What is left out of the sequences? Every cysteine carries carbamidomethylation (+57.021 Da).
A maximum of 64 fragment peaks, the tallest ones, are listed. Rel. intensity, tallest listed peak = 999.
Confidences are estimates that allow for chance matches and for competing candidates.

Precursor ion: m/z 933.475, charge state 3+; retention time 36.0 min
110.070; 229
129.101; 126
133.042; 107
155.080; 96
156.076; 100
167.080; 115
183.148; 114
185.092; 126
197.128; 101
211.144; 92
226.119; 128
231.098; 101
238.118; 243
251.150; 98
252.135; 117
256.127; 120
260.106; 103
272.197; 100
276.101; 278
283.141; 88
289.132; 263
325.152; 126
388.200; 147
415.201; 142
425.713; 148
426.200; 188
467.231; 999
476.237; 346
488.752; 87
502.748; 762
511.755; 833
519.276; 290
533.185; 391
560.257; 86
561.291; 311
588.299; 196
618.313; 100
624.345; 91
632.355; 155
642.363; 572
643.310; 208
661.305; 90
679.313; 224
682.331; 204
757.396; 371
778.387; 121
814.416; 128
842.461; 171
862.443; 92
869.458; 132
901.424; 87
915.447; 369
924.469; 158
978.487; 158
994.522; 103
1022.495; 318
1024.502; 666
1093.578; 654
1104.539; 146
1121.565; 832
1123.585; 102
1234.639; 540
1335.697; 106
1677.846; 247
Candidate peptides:
* DVRHSSPATAVPSASTPLPQGVHLTESG [good, 90%]
Calculated mass: 2797.3995 Da; Bonds covered: 9 of 27; Residues whose order the peaks leave open: D1-S6, P7-A8, P12-S15, P17-L18, P19-V22, H23-G28
Explained peaks: 110.070: immonium H, 167.080: internal-SP-H2O, 183.148: internal-PL-CO, 185.092: internal-SP, 197.128: internal-VP, 211.144: internal-PL, 226.119: internal-PQ, 231.098: internal-TE, 251.150: internal-HL, 283.141: internal-PQG, 425.713: b8^2, 467.231: b9-H2O^2, 476.237: b9^2, 502.748: b10-H2O^2, 511.755: b10^2, 561.291: b11^2, 632.355: internal-PQGVHL, 643.310: y6, 682.331: b6, 924.469: y19^2, 1022.495: b10, 1024.502: y10, 1093.578: y23-H2O^2, 1104.539: b11-NH3, 1121.565: b11, 1234.639: y12, 1335.697: y13, 1677.846: y17

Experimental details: Experimental condition: run type: standard. Fragmentation | HCD. Origin: chemical peptide synthesis.